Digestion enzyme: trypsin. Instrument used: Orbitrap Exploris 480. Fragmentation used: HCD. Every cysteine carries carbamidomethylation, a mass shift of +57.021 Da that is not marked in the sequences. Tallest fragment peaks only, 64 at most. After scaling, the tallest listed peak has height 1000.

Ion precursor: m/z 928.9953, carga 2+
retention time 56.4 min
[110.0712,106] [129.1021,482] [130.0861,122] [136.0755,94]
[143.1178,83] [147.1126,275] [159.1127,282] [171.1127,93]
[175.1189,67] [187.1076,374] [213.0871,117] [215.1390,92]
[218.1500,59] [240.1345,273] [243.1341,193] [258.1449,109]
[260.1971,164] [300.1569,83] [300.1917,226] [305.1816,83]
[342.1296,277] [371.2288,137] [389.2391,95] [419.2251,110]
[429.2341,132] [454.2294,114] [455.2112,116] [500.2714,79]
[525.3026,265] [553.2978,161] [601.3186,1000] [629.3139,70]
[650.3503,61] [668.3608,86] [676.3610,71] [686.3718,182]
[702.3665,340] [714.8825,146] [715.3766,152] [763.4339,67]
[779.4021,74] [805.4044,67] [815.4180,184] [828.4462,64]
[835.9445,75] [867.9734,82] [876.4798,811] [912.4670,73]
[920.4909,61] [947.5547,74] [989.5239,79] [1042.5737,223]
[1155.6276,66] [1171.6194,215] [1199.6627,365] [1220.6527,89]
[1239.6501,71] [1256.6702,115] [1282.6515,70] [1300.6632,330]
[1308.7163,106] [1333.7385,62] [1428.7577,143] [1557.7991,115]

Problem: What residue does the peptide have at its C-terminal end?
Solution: It is lysine (K).

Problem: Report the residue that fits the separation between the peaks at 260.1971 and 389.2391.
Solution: Measured gap 129.0420 versus residue mass 129.0426: a match to glutamate (E).

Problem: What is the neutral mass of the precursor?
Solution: 1855.976 Da, from (m/z − 1.00728) × 2.

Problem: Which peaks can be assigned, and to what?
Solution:
* 147.1126 = y1 +K
* 260.1971 = y2 +I
* 389.2391 = y3 +E
* 601.3186 = y5 +PD
* 702.3665 = y6 +T
* 1042.5737 = y9 +INL
* 1171.6194 = y10 +E
* 1300.6632 = y11 +E
* 1428.7577 = y12 +K
* 714.8825 = y12^2
* 1557.7991 = y13 +E
* 779.4021 = y13^2
* 835.9445 = y14^2 +I
* 187.1076 = b2 +SV
* 300.1917 = b3 +I
* 429.2341 = b4 +E
* 686.3718 = b6 +KE
* 815.4180 = b7 +E
* 1155.6276 = b10 +INL
* 1256.6702 = b11 +T
* 129.1021 = y1-H2O
* 130.0861 = y1-NH3
* 371.2288 = y3-H2O
* 912.4670 = y8-NH3
* 1282.6515 = y11-H2O
* 876.4798 = y15-H2O^2
* 668.3608 = b6-H2O
* 1239.6501 = b11-NH3
* 159.1127 = a2
* 920.4909 = precursor-NH3^2
* 213.0871 = internal PD
* 215.1390 = internal LT
* 240.1345 = internal EK-H2O
* 243.1341 = internal IE
* 258.1449 = internal EK
* 342.1296 = internal PDE
* 455.2112 = internal PDEI
* 500.2714 = internal IEKE

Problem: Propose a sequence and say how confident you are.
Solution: SVIEKEEINLTPDEIK, 99%

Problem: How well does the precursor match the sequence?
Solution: Error -1.0 ppm vs. calculated m/z 928.9962.

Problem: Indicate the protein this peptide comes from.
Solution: PceT protein (pceT, Q6EXA6), residues 256 to 271; it is shared, with other genes numbering 1.

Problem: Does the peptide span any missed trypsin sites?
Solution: The chain stayed uncut after K5, which makes 1.